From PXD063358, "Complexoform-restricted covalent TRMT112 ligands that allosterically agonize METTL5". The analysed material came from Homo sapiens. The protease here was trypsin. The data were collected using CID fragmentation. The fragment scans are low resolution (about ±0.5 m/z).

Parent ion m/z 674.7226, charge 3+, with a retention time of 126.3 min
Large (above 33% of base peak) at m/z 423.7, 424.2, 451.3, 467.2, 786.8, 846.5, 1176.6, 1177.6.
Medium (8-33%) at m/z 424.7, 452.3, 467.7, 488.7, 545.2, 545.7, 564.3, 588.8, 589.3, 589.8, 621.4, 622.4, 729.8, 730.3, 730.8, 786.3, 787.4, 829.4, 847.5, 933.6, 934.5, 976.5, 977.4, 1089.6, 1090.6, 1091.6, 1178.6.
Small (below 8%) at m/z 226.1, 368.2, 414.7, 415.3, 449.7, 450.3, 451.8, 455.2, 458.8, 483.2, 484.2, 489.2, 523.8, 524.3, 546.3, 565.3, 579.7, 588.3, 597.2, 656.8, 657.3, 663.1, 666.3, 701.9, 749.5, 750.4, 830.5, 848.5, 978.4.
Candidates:
* (tmtpro)-FDVYFISPQGLK(tmtpro) (prob. 99%)
Mods: a TMTpro tag on the N-terminus and a TMTpro tag on K12
Formula: C85[13C]14H150N16[15N]4O24
Calculated monoisotopic mass: 2021.1483 Da
Precursor mass error: -1.1 ppm
Bonds covered: 9 of 11
From protein: Methyl-CpG-binding domain protein 4 (MBD4, O95243)
Protein positions: 106-117
Fragment annotation: {"226.1": "y(1)^2+", "423.7": "y(5)^2+", "424.2": "a(1)", "451.3": "y(1)", "467.2": "y(6)^2+", "524.3": "y(7)^2+", "545.7": "b(6)^2+", "564.3": "y(2)", "565.3": "y(2) iso1", "589.3": "b(7)^2+", "597.2": "y(8)^2+", "621.4": "y(3)", "622.4": "y(3) iso1", "666.3": "b(3)", "730.3": "b(10)^2+", "749.5": "y(4)", "750.4": "y(4) iso1", "786.8": "b(11)^2+", "829.4": "b(4)", "830.5": "b(4) iso1", "846.5": "y(5)", "933.6": "y(6)", "976.5": "b(5)", "977.4": "b(5) iso1", "1089.6": "b(6)", "1176.6": "b(7)", "1177.6": "b(7) iso1"}